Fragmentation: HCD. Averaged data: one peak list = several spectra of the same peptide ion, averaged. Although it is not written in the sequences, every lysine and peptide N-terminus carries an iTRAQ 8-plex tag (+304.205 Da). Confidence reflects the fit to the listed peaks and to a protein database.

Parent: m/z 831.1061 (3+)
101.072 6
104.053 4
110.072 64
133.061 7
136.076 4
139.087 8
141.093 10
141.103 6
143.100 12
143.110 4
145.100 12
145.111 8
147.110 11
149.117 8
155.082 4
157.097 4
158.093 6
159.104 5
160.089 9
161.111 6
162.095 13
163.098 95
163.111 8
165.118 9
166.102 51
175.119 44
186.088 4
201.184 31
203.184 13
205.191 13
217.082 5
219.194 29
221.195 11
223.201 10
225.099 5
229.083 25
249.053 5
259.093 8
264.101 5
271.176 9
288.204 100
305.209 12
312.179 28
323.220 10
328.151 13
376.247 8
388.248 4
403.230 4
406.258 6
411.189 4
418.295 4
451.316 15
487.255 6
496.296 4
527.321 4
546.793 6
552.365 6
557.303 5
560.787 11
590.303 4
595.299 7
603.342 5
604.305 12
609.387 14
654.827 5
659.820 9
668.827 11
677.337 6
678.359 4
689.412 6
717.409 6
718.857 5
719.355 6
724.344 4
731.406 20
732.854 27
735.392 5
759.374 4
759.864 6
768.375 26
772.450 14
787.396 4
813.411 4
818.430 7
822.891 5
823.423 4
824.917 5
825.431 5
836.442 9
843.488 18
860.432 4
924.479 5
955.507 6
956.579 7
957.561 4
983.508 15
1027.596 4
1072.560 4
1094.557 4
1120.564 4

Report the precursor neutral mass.
2490.296 Da, found by subtracting 1.00728 from the m/z and multiplying the difference by 3.

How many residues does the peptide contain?
18 residues.

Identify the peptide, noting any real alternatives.
#1 TGSQGTFHSEQAIAYGTK | 0.99

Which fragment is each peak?
101.072 imm Q; 110.072 imm H; 136.076 imm Y; 305.209 whole tag; 406.258 b1; 451.316 y1; 552.365 y2; 560.787 b8(2+); 595.299 b9-H2O(2+); 604.305 b9(2+); 609.387 y3; 659.820 b10-H2O(2+); 668.827 b10(2+); 724.344 b11-NH3(2+); 732.854 b11(2+); 735.392 b5; 759.374 b12-H2O(2+); 759.864 b12-NH3(2+); 768.375 b12(2+); 772.450 y4; 818.430 b6-H2O; 824.917 b13(2+); 825.431 parent-NH3(3+); 836.442 b6; 843.488 y5; 860.432 b14(2+); 955.507 a7; 956.579 y6; 983.508 b7; 1027.596 y7; 1120.564 b8

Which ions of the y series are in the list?
y1, y2, y3, y4, y5, y6 and y7.

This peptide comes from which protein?
Succinate--CoA ligase [ADP-forming] subunit alpha (sucD, P0AGE9), residues 17 to 34.